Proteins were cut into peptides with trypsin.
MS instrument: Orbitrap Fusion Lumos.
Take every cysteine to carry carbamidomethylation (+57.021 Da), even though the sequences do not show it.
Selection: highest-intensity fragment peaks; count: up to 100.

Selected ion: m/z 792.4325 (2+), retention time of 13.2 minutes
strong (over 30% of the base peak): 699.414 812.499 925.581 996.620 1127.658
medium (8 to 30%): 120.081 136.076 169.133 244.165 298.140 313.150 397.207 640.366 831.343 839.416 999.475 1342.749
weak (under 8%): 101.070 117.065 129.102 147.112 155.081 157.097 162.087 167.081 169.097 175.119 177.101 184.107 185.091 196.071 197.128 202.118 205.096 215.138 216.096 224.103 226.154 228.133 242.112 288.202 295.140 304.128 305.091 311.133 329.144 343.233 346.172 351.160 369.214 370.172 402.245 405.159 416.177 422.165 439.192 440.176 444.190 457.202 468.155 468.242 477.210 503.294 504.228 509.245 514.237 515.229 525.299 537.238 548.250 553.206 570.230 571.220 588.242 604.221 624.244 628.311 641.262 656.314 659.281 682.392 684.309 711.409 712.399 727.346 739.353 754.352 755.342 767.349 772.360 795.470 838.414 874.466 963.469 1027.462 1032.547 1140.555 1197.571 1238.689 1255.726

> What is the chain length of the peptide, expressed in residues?
15 residues in total.

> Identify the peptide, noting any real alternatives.
SGPSQMALLPVTNIR
Conf.: 99%

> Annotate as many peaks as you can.
175.119,y_1
288.202,y_2
402.245,y_3
503.294,y_4
699.414,y_6
812.499,y_7
925.581,y_8
996.620,y_9
1127.658,y_10
1255.726,y_11
1342.749,y_12
242.112,b_3
329.144,b_4
457.202,b_5
588.242,b_6
659.281,b_7
772.360,b_8
682.392,y_6-NH3
795.470,y_7-NH3
1238.689,y_11-NH3
711.409,y_13-H2O^2
224.103,b_3-H2O
311.133,b_4-H2O
439.192,b_5-H2O
440.176,b_5-NH3
570.230,b_6-H2O
571.220,b_6-NH3
641.262,b_7-H2O
754.352,b_8-H2O
755.342,b_8-NH3
117.065,a_2
155.081,int. GP
157.097,int. PS-CO
167.081,int. PS-H2O
169.133,int. PV-CO
185.091,int. PS
197.128,int. PV
216.096,int. SQ
228.133,int. NI
295.140,int. PSQ-H2O
313.150,int. PSQ
370.172,int. GPSQ
444.190,int. PSQM
515.229,int. PSQMA
525.299,int. PVTNI
628.311,int. PSQMAL
101.070,imm. Q

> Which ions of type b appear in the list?
b3, b4, b5, b6, b7 and b8.

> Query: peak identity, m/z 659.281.
The peak at m/z 659.281 is b_7: the first 7 residues (SGPSQMA), charge 1+.

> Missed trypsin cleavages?
Zero missed sites.

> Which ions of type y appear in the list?
y1, y2, y3, y4, y6, y7, y8, y9, y10, y11 and y12.